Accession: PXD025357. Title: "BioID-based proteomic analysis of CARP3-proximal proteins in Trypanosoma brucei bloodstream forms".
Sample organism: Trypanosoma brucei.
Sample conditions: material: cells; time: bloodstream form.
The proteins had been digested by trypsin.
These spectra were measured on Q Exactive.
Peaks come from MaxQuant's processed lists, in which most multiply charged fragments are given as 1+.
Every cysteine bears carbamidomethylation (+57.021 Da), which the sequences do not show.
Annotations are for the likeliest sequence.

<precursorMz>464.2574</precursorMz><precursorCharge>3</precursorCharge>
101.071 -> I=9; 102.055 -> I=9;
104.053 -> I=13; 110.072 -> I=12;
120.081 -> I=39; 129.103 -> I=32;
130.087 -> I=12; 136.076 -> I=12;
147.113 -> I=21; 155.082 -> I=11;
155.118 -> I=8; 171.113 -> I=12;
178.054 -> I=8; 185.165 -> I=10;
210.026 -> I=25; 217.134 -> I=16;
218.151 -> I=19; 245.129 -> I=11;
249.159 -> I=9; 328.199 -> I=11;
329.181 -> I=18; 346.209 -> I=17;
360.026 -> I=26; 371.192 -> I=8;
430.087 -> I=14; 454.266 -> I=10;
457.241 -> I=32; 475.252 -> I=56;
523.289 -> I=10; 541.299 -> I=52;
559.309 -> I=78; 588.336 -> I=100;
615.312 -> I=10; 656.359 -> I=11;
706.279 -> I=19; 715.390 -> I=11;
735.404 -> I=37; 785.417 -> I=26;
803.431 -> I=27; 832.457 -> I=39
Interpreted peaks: 101.071 Q immonium | 102.055 E immonium | 120.081 F immonium | 129.103 y1-H2O | 130.087 y1-NH3 | 147.113 y1 | 217.134 internal-PF-CO | 218.151 y2 | 245.129 internal-PF | 328.199 y3-H2O | 329.181 y3-NH3 | 346.209 y3 | 371.192 internal-IEQ | 454.266 b4-H2O | 457.241 y4-H2O | 475.252 y4 | 541.299 b5-H2O | 559.309 b5 | 588.336 y5 | 615.312 internal-PFIEQ | 656.359 b6 | 735.404 y6 | 785.417 b7-H2O | 803.431 b7 | 832.457 y7
Candidate sequences:
* KLETSPFIEQAK	confident, 99%
Mass error: -0.0 ppm | Source protein: Heat shock protein 83 (Tb10.26.1080, Q389P1) | Protein's organism: Trypanosoma brucei